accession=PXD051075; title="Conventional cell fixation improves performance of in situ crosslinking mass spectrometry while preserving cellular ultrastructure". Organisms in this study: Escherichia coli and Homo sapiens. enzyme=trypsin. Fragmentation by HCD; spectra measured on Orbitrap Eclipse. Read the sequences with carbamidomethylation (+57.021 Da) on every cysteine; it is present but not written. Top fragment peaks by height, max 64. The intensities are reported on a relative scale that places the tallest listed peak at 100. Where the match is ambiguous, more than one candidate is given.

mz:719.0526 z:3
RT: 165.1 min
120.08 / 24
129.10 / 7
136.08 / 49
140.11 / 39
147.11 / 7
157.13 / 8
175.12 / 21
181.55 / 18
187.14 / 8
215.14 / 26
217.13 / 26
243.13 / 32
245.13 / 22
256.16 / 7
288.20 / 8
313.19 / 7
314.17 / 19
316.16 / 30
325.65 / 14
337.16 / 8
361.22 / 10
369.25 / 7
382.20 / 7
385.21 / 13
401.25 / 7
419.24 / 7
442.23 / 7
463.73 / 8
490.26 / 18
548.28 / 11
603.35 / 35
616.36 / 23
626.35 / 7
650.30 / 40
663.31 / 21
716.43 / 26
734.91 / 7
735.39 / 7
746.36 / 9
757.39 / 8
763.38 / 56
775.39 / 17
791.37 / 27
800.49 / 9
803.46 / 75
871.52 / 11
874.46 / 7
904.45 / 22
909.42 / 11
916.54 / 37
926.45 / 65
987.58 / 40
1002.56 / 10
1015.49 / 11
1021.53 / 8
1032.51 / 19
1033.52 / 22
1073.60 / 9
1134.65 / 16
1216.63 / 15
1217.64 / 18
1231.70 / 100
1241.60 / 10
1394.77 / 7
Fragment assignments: {"175.12": "y1 +R", "288.20": "y2 +L", "419.24": "y3 +M", "548.28": "y4 +E", "663.31": "y5 +D", "791.37": "y6 +Q", "904.45": "y7 +L", "1032.51": "y8 +Q", "1216.63": "y9 +K(prop)", "1021.53": "y17 2+", "243.13": "b2 +LE", "314.17": "b3 +A", "385.21": "b4 +A", "626.35": "b11 2+", "1015.49": "y8-NH3", "215.14": "a2", "256.16": "internal AAL", "313.19": "internal AALG", "442.23": "internal GEAK(prop)", "1033.52": "y8 M+1", "1217.64": "y9 M+1"}
Match: LEAALGEAK(prop)K(prop)QLQDEMLR
Confidence: high
Modifications: propionylation on K9 and propionylation on K10
Bonds covered: 13 of 17
Protein match: Prelamin-A/C (LMNA, P02545)
Taxon: Homo sapiens